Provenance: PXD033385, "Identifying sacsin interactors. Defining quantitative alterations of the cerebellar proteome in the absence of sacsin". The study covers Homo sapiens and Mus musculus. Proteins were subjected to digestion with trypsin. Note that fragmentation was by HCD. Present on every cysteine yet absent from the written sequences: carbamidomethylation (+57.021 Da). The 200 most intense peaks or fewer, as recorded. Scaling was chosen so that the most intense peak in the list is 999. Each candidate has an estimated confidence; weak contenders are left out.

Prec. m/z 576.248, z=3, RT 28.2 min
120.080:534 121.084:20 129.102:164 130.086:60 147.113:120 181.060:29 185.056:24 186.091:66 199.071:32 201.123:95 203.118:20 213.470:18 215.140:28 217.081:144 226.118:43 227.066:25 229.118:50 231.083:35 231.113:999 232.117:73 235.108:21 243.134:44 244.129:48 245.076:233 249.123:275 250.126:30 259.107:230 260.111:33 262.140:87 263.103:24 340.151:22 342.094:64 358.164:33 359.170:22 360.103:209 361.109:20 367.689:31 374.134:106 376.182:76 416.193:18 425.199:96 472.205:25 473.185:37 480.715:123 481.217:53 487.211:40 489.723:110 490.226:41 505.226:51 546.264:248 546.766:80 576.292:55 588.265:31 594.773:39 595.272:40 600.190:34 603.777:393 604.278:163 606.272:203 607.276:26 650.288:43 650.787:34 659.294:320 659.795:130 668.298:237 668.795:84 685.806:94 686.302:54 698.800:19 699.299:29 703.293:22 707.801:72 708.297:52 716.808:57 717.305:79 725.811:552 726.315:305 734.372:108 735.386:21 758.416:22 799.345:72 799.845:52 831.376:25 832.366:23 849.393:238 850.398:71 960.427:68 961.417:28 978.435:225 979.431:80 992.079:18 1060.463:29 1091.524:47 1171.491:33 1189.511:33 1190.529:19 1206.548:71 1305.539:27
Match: EFDEDLEDKTENDK - 0.99
Matched intensity: 78%
Backbone bonds with an ion: 13 of 13
Measured neutral mass: 1725.722 Da
Stretches of unproven order: none
Annotation:
- 120.080: imm(F)
- 121.084: imm(F) 13C
- 129.102: y1-18
- 130.086: y1-17
- 147.113: y1
- 201.123: DL-28 internal
- 215.140: LE-28 internal
- 217.081: DE-28 internal
- 227.066: DE-18 internal
- 229.118: DL internal
- 235.108: FD-28 internal
- 243.134: LE internal
- 244.129: y2-18
- 245.076: DE internal
- 249.123: a2
- 250.126: a2 13C
- 259.107: b2-18
- 260.111: b2-18 13C
- 262.140: y2
- 263.103: FD internal
- 342.094: DED-18 internal
- 360.103: DED internal
- 361.109: DED internal 13C
- 367.689: y6^2
- 374.134: b3-18
- 376.182: y3
- 416.193: y7-18^2
- 425.199: y7^2
- 473.185: DEDL internal
- 480.715: y8-18^2
- 481.217: y8-18^2 13C
- 487.211: y4-18
- 489.723: y8^2
- 490.226: y8^2 13C
- 505.226: y4
- 546.264: y9^2
- 546.766: y9^2 13C
- 588.265: y5-18
- 594.773: y10-18^2
- 595.272: y10-18^2 13C
- 603.777: y10^2
- 604.278: y10^2 13C
- 606.272: y5
- 607.276: y5 13C
- 659.294: y11-18^2
- 659.795: y11-18^2 13C
- 668.298: y11^2
- 668.795: y11^2 13C
- 716.808: y12-18^2
- 717.305: y12-17^2
- 725.811: y12^2
- 726.315: y12^2 13C
- 734.372: y6
- 799.345: y13^2
- 799.845: y13^2 13C
- 831.376: y7-18
- 832.366: y7-17
- 849.393: y7
- 850.398: y7 13C
- 960.427: y8-18
- 961.417: y8-17
- 978.435: y8
- 979.431: y8 13C
- 1091.524: y9
- 1189.511: y10-17
- 1206.548: y10